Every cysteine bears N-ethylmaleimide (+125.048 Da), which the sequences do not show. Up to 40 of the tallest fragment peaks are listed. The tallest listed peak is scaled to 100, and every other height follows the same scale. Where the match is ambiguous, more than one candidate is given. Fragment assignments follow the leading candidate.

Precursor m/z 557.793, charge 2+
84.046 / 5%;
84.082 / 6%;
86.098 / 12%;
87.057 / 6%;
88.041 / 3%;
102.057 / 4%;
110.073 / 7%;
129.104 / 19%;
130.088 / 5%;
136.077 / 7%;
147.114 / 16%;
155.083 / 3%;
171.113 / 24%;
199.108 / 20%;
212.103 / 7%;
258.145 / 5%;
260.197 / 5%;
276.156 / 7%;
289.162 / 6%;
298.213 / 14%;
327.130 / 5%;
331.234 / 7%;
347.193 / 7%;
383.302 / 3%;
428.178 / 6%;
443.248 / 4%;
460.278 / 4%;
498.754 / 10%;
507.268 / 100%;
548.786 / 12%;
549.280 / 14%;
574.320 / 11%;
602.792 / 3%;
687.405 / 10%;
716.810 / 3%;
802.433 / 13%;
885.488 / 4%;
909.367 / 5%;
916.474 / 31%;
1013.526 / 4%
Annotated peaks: immonium E-H2O at 84.046; immonium K-NH3 at 84.082; immonium L/I at 86.098; immonium N at 87.057; immonium D at 88.041; immonium E at 102.057; y1-H2O+ at 129.104; y1-NH3+ at 130.088; y1+ at 147.114; a2+ at 171.113; b2+ at 199.108; internal-PN at 212.103; y2-H2O+ at 258.145; y2+ at 276.156; internal-PND at 327.130; y3+ at 347.193; b4+ at 428.178; y4-NH3+ at 443.248; y4+ at 460.278; y9-NH3++ at 498.754; y9++ at 507.268; parent-H2O++ at 548.786; parent-NH3++ at 549.280; y5+ at 574.320; y6+ at 687.405; y7+ at 802.433; y8+ at 916.474; y9+ at 1013.526
Peptide: TPNDINLAEK
Estimated probability: 0.99
Modifications: none | Matched intensity: 85% | Bond coverage: 9 of 9 | Source protein: Uncharacterized protein, isoform C (Dmel\CG11883, A8DY95) | Protein's organism: Drosophila melanogaster

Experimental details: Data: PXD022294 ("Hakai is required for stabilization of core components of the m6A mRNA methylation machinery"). Taxon: Drosophila melanogaster. Sample details: strain: S2R+; material: cells; silac mix: Hakai knockdown (heavy) vs lacZ control knockdown (light), forward. The proteins were cleaved with trypsin. MS/MS on Q Exactive Plus, fragmentation by HCD.